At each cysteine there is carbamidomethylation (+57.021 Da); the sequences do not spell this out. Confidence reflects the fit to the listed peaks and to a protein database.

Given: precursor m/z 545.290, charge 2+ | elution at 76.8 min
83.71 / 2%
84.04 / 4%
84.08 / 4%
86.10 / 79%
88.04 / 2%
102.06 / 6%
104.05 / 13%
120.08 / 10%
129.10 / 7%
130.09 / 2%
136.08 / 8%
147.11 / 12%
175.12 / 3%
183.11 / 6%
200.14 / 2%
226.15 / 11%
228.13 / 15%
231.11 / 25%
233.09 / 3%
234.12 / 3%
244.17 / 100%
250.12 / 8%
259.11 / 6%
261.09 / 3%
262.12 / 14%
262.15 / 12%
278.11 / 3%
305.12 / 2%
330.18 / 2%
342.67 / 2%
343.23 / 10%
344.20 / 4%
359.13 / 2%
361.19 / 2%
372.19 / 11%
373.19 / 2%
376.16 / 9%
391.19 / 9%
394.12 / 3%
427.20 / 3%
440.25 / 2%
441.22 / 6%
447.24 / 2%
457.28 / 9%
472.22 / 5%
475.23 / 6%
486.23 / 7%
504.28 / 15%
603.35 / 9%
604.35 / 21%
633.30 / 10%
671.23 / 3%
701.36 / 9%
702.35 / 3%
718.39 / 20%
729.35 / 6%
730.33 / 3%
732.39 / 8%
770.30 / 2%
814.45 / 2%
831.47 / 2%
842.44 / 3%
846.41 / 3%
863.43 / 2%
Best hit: (pyro)-QFLNFNVPK (99%)
Calculated mass: 1088.5655 Da
Protein match: Apolipophorin (PSYICH_LOCUS3168, A0A9P0CET2)
Residues: 592-600
Organism: Psylliodes chrysocephalus
Measured neutral mass: 1088.565 Da
Order taken from the database: Q1-F2
Peak identities:
y1 147.11
y2 244.17
y3 343.23
y4 457.28
y5 604.35
y6 718.39
y7 831.47
b2 259.11
b3 372.19
b4 486.23
b5 633.30
b7 846.41
y1-H2O 129.10
y1-NH3 130.09
y2-H2O 226.15
y4-NH3 440.25
y6-NH3 701.36
y7-NH3 814.45
a1 84.04
a2 231.11
a3 344.20
internal LN-CO 200.14
internal LN 228.13
internal NF-CO 234.12
internal NF 262.12
internal FNV 361.19
internal NFN 376.16
internal NFNV 475.23
immonium K-NH3 84.08
immonium L/I 86.10
immonium F 120.08

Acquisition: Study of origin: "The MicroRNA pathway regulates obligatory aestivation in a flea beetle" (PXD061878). Sample species: Psylliodes chrysocephalus. Sample details: material: whole body, adult females (pool of 4). The protease here was trypsin. Spectra were recorded on Q Exactive using HCD fragmentation.